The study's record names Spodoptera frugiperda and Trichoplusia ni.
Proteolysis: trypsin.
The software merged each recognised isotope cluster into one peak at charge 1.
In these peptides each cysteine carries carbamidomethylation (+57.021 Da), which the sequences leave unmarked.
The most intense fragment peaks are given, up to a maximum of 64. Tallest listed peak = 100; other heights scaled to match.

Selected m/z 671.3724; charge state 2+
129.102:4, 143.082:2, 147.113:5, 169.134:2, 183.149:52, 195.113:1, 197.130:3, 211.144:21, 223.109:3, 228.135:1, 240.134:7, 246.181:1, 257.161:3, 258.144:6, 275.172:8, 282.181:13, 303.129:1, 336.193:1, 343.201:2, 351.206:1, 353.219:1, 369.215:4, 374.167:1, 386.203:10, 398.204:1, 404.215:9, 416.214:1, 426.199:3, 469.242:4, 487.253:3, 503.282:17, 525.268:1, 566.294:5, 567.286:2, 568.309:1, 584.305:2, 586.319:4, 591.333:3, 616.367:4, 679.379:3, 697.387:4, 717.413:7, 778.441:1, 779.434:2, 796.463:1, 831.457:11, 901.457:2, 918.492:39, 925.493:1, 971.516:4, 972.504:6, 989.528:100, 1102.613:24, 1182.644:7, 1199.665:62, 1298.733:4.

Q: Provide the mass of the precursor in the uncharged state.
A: It is 1340.730 Da, since (m/z − 1.00728) × 2 gives that value.

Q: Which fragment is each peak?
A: {"y1 +K": 147.11, "y2 +Q": 275.17, "y3 +E": 404.22, "y4 +V": 503.28, "y5 +I": 616.37, "y6 +T": 717.41, "y7 +N": 831.46, "y8 +S": 918.49, "y9 +A": 989.53, "y10 +I": 1102.61, "y11 +P": 1199.67, "b1 +(+43.01)-V": 143.08, "b2 +P": 240.13, "b3 +I": 353.22, "y1-H2O": 129.10, "y2-H2O": 257.16, "y2-NH3": 258.14, "y3-H2O": 386.20, "y8-NH3": 901.46, "y9-H2O": 971.52, "y9-NH3": 972.50, "y11-NH3": 1182.64, "y11-H2O²⁺": 591.33, "internal PI-CO": 183.15, "internal PI": 211.14, "internal PIA": 282.18, "internal SNT": 303.13, "internal PIAS": 369.22, "internal ASNT": 374.17, "internal SNTI": 416.21, "internal PIASNT": 584.31}

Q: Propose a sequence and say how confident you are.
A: (+43.01)-VPIASNTIVEQK
Assignment confidence: 85%
Other contenders: other (15%)

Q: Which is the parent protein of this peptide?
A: Large ribosomal subunit protein uL30 (LOC113494180, A0A7E5VIM2, Trichoplusia ni), residues 181 to 192.

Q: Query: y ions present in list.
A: y1, y2, y3, y4, y5, y6, y7, y8, y9, y10 and y11.

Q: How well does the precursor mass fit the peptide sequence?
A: Error +0.2 ppm vs. calculated m/z 671.3723.